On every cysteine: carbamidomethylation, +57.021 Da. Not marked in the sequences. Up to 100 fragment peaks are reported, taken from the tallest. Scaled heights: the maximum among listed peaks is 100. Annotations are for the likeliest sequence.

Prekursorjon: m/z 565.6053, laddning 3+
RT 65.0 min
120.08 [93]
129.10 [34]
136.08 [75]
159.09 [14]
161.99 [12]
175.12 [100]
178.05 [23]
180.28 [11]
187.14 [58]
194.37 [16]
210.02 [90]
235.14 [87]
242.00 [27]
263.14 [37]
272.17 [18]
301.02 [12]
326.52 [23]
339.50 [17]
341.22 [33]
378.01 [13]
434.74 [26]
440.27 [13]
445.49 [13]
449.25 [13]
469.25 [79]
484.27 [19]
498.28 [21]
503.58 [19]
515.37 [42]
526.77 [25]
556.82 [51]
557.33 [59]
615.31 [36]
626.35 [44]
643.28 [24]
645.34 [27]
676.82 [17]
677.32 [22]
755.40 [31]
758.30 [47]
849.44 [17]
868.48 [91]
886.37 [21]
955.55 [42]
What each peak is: 175.12 is y1, 272.17 is y2, 469.25 is y8++, 526.77 is y9++, 676.82 is y12++, 503.58 is y13+++, 643.28 is b6, 758.30 is b7, 886.37 is b9, 498.28 is y4-NH3, 645.34 is y5-NH3, 849.44 is y7-NH3, 120.08 is Imm-F, 677.32 is y12++ 13C
Candidate peptides:
* ADRANDDAGFFSRPR (confidence 0.90)
Modified residues: none | Formula: C71H107N25O24 | Precursor error: +1.2 ppm | Share of listed intensity explained: 33% | Cleavages seen: 7 of 14 | Measured neutral mass: 1693.794 Da

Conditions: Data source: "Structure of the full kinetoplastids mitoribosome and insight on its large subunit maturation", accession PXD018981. Species in the dataset: Leishmania tarentolae and Trypanosoma cruzi cruzi. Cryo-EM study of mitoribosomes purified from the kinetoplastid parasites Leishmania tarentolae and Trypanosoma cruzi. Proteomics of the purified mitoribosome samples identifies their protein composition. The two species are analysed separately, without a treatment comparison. Proteins were cut into peptides with trypsin. The measurements were made on Q Exactive.